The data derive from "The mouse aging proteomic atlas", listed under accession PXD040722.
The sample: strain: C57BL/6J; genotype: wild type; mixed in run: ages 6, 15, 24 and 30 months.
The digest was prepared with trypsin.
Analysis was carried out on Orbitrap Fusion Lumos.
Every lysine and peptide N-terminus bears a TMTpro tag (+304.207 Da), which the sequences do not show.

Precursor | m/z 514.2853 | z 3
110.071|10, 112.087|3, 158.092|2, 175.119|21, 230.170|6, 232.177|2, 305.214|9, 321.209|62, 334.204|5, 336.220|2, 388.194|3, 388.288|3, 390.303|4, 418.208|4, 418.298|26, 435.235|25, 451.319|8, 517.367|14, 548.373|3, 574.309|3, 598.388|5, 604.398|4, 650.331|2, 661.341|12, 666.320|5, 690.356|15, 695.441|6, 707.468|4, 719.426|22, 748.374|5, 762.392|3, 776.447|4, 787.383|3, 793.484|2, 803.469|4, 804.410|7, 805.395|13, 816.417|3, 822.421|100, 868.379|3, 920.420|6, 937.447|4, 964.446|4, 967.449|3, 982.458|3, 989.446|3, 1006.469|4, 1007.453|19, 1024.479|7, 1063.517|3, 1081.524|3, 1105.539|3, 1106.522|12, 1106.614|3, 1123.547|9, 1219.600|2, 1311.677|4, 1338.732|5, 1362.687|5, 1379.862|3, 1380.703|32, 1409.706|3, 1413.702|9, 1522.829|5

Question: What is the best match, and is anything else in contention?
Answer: LVSDGSSRPYR, 99%

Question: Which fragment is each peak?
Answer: 175.12 [y1 +R]; 435.24 [y3 +PY]; 822.42 [y7]; 937.45 [y8 +D]; 1024.48 [y9 +S]; 1123.55 [y10 +V]; 418.30 [b1 +L]; 517.37 [b2 +V]; 604.40 [b3 +S]; 719.43 [b4 +D]; 776.45 [b5 +G]; 1106.61 [b8 +SSR]; 158.09 [y1-NH3]; 418.21 [y3-NH3]; 574.31 [y4-NH3]; 661.34 [y5-NH3]; 748.37 [y6-NH3]; 804.41 [y7-H2O]; 805.40 [y7-NH3]; 920.42 [y8-NH3]; 1006.47 [y9-H2O]; 1007.45 [y9-NH3]; 1105.54 [y10-H2O]; 1106.52 [y10-NH3]; 390.30 [a1]; 388.19 [int. GSSR]; 112.09 [immonium R-NH3]; 305.21 [cleaved tag]

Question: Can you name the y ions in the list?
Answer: y1, y3, y7, y8, y9 and y10.

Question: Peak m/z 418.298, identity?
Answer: m/z 418.298 is labelled b1, which refers to the first residue (L), charge 1+.